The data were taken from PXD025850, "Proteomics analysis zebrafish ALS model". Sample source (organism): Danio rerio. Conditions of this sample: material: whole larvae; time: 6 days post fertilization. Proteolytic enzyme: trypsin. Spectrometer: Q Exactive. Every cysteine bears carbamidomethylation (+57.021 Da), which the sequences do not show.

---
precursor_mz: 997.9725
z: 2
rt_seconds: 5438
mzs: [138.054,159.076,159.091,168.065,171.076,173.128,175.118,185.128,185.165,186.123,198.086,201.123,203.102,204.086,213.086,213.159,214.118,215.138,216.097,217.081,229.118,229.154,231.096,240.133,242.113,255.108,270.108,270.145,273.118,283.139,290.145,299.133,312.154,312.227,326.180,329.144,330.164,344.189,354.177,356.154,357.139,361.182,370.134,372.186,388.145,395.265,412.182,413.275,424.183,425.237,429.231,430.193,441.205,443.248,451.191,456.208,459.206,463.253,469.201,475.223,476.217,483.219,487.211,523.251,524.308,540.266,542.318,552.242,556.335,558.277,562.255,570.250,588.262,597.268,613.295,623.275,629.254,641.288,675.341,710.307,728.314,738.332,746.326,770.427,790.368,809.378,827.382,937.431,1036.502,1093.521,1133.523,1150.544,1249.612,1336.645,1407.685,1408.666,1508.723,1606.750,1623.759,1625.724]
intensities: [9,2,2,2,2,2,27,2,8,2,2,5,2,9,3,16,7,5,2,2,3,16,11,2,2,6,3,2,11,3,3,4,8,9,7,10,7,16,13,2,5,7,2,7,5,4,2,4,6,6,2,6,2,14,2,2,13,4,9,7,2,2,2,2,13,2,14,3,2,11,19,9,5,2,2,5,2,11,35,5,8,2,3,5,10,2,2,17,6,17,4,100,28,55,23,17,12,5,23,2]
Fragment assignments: b2 159.076; internal-IS-CO 173.128; y1 175.118; b3-H2O 198.086; internal-IS 201.123; internal-GGV 214.118; b3 216.097; internal-DT 217.081; internal-DI 229.118; b4-H2O 255.108; b4 273.118; y2 290.145; internal-GGVD 329.144; a5 344.189; b5-H2O 354.177; y3 361.182; b5 372.186; internal-SNAD 388.145; internal-DISN 430.193; b6-H2O 469.201; y4 475.223; b6 487.211; y5 562.255; b7-H2O 570.250; b7 588.262; b8-H2O 641.288; y6 675.341; b9-H2O 728.314; b9 746.326; y7 790.368; b10-H2O 827.382; y8 937.431; y9 1036.502; y10 1093.521; y11-NH3 1133.523; y11 1150.544; y12 1249.612; y13 1336.645; y14 1407.685; y15 1508.723; y16 1623.759
Peptide call: GTGGVDTASVGGVFDISNADR [0.99]
Modifications: none
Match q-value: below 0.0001
Precursor neutral mass: 1993.930 Da